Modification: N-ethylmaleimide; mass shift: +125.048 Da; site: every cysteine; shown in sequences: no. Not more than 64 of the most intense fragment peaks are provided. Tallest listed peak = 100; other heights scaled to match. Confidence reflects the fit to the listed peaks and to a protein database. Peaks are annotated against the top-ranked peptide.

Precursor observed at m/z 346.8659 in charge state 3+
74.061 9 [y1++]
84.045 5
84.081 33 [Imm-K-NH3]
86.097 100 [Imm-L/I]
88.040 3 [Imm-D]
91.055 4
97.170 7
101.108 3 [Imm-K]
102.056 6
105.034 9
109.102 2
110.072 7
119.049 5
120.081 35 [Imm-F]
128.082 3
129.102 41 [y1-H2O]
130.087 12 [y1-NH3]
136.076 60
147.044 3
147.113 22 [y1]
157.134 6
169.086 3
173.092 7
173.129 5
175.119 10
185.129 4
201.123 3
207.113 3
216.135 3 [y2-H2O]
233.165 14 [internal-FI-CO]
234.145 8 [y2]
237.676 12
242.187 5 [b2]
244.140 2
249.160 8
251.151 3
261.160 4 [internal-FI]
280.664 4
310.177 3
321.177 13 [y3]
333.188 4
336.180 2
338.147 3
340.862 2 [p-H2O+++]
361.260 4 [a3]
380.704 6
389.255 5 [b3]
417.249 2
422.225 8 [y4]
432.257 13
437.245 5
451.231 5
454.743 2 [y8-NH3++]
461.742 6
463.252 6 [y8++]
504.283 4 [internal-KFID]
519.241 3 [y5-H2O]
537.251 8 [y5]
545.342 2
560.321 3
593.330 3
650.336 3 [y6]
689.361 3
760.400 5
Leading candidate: LKFIDTSSK
Assignment confidence: 99%
PTMs: none | Calculated mass: 1037.5757 Da | Error: +0.2 ppm | Backbone bonds with an ion: 8 of 8 | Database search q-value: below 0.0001 | Observed mass: 1037.576 Da | Order not shown by the fragments: none

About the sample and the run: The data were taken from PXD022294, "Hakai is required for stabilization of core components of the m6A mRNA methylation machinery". Organism of origin: Drosophila melanogaster. Experimental condition: strain: S2R+; material: cells; genotype: control knockdown (lacZ dsRNA). The peptides come from proteins digested with trypsin. The instrument was Q Exactive Plus, and the fragmentation method was HCD.